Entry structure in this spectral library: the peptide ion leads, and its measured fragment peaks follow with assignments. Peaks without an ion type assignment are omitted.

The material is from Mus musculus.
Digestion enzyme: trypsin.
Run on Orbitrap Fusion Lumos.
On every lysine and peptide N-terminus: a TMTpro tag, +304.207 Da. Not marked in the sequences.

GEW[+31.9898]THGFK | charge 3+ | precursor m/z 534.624
'110.071' '5464' <immonium H> | '111.072' '304' <immonium H isotope> | '167.092' '151' <int. HG-CO> | '195.087' '514' <int. HG> | '211.118' '178' <int. TH-CO> | '239.112' '205' <int. TH> | '305.213' '1074' <cleaved tag> | '362.234' '338' <b1+>
'451.317' '4482' <y1+> | '463.281' '227' <a2+> | '465.223' '598' <b5-H2O++> | '491.276' '1362' <b2+> | '493.730' '175' <b6-H2O++> | '556.292' '298' <y6++> | '598.385' '3293' <y2+> | '655.406' '10000' <y3+>
'681.349' '731' <a3+> | '709.344' '3271' <b3+> | '782.395' '1669' <a4+> | '792.380' '1105' <b4-H2O+> | '792.464' '3801' <y4+> | '810.390' '4519' <b4+> | '893.510' '355' <y5+> | '919.455' '6440' <a5+>
'947.448' '3071' <b5+> | '976.476' '620' <a6+> | '1004.471' '3018' <b6+> | '1094.553' '602' <y6-NH3+> | '1123.545' '900' <a7+> | '1151.538' '1149' <b7+>
Estimated probability: 90%